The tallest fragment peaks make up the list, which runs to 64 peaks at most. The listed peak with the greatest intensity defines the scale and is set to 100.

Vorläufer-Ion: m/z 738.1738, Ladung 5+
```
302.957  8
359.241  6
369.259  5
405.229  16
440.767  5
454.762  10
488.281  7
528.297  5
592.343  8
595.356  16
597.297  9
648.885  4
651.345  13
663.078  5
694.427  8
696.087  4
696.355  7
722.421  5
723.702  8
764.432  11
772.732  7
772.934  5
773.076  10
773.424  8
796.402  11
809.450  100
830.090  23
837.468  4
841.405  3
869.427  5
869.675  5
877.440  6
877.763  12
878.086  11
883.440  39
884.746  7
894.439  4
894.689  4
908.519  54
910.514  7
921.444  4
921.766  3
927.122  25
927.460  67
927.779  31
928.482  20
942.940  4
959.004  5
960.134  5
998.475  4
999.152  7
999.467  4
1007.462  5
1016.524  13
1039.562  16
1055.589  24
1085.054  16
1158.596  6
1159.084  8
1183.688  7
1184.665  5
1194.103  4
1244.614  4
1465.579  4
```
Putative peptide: LVRPEVDVMC(+57.02)TAFHDNEETFLKKYLYEIAR, high
Modifications: carbamidomethylation on C10
Formula: C166H256N42O49S2
Calculated monoisotopic mass: 3685.8273 Da
Error: +1.4 ppm
Intensity explained: 75%
Bond coverage: 23 of 29
Stretches of unproven order: L1-R3, P4-E5, K23-Y24, I28-R30
Fragment ions: 809.450 b(7); 927.460 y(22)³⁺ 13C; 908.519 b(8); 883.440 y(21)³⁺; 927.122 y(22)³⁺; 1055.589 y(8); 830.090 y(20)³⁺; 1039.562 b(9); 1085.054 y(17)²⁺; 595.356 b(5); 405.229 b(7)²⁺; 1016.524 y(16)²⁺; 651.345 y(5); 878.086 b(22)³⁺; 796.402 y(19)³⁺; 764.432 y(6); 454.762 b(8)²⁺; 723.702 y(17)³⁺; 592.343 y(9)²⁺; 694.427 b(6); 772.732 y(18)³⁺; 488.281 y(4); 1183.688 y(9); 1158.596 y(18)²⁺; 359.241 y(3); 959.004 y(15)²⁺; 369.259 b(3); 960.134 y(23)³⁺; 528.297 y(8)²⁺; 772.934 y(12)²⁺; 1007.462 b(17)²⁺; 722.421 y(11)²⁺; 1194.103 y(19)²⁺; 648.885 y(10)²⁺; 998.475 y(24)³⁺; 837.468 y(13)²⁺; 942.940 b(16)²⁺; 1244.614 y(20)²⁺

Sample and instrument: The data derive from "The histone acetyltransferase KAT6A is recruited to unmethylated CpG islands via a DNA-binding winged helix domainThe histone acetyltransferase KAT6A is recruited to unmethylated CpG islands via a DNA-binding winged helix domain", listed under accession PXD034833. Sample organism: Homo sapiens. Sample conditions: strain: HEK293; material: cells; extract: FLAG immunoprecipitation. The protein sample was treated with trypsin for digestion. For these measurements the instrument was Q Exactive HF and fragmentation was done by HCD.